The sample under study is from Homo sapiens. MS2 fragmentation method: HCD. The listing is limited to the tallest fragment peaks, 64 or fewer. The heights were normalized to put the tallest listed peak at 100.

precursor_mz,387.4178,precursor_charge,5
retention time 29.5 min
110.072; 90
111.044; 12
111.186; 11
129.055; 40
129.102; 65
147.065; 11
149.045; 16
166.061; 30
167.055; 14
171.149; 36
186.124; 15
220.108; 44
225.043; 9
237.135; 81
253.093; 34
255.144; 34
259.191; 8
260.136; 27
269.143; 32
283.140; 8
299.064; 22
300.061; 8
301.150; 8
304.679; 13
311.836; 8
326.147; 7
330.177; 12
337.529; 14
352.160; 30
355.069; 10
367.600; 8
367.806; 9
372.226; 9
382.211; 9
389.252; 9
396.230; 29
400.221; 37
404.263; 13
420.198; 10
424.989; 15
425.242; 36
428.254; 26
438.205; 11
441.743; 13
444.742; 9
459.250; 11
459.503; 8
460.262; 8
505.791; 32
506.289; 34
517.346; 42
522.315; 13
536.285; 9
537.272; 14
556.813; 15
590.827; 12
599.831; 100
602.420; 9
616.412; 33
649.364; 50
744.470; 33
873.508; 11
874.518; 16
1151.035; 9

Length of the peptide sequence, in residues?
Its length is 17 residues.

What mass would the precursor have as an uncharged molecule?
It comes to 1932.053 Da, via (m/z − 1.00728) × 5.

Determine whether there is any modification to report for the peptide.
None to report.

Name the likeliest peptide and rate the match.
VHDGKVVSTHEQVLRTK (prob. 0.99)

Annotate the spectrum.
110.07 immonium H, 129.10 y1-H2O, 186.12 internal-GK, 237.14 b2, 253.09 internal-HD, 260.14 b5-H2O²⁺, 269.14 b5²⁺, 301.15 internal-DGK, 326.15 internal-STH, 337.53 y8³⁺, 352.16 b3, 400.22 y10³⁺, 404.26 y3, 428.25 y7-H2O²⁺, 505.79 y8²⁺, 506.29 y8²⁺ isotope, 517.35 y4, 537.27 b5, 590.83 y10-H2O²⁺, 599.83 y10²⁺, 616.41 y5, 649.36 y11²⁺, 744.47 y6, 873.51 y7